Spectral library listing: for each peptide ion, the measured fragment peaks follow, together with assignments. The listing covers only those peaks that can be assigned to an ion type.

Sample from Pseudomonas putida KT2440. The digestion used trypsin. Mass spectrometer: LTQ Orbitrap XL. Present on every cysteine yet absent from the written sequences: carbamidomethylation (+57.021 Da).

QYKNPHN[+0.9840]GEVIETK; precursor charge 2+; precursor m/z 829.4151
129.102;27 <y1-H2O>
147.112;6 <y1>
248.160;25 <y2>
264.132;6 <a2>
377.201;6 <y3>
490.283;3 <y4>
517.240;6 <b4-NH3>
534.265;6 <b4>
683.849;8 <y12²⁺>
775.411;12 <y7>
820.406;61 <precursor-H2O²⁺>
820.900;100 <precursor-NH3²⁺>
890.441;23 <y8>
1124.553;43 <y10>
Conf.: confident